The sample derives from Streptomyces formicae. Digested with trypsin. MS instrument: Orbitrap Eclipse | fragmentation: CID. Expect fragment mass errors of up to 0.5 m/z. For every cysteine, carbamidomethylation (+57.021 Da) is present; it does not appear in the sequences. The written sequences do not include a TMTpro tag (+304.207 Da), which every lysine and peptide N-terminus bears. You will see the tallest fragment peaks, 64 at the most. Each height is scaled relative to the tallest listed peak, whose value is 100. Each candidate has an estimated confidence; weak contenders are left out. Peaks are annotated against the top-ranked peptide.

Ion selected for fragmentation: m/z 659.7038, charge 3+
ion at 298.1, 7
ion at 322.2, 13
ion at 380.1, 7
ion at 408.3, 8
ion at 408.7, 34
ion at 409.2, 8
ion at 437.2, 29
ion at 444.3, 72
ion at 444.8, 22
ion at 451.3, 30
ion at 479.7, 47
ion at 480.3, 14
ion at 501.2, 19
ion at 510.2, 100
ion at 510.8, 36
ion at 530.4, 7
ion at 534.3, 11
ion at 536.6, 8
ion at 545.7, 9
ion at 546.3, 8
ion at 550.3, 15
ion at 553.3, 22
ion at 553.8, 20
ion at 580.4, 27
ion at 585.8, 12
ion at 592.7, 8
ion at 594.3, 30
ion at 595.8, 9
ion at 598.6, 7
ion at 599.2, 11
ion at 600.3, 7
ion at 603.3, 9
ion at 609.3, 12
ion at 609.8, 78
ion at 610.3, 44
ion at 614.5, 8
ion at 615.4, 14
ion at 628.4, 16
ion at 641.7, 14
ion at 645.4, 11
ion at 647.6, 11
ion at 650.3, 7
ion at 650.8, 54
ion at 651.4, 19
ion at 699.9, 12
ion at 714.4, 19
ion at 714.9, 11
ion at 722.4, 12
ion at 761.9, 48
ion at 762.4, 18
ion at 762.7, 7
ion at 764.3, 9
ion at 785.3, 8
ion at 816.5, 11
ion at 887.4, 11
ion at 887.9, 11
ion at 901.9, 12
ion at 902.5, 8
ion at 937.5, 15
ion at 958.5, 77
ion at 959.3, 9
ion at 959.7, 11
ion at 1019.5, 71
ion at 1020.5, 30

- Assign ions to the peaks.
  y2 at 322.2, y3 at 437.2, y9(2+) at 510.2, y10(2+) at 545.7, y4 at 550.3, b9(2+) at 592.7, y12(2+) at 609.8, b10(2+) or b3-H2O at 628.4, y5 at 651.4, b12(2+) at 714.4, y6 at 722.4, b13-H2O(2+) at 761.9, b5 at 816.5, b15(2+) at 901.9, b7 at 958.5, y9 at 1019.5, y9 isotope at 1020.5

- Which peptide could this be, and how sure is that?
  * LLDLGAAPEAATLDFR: very high

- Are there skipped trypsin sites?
  No missed sites.

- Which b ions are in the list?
  b5, b7, b9, b12 and b15.

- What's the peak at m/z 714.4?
  m/z 714.4 is assigned as b12(2+), that is, the first 12 residues (LLDLGAAPEAAT), charge 2+.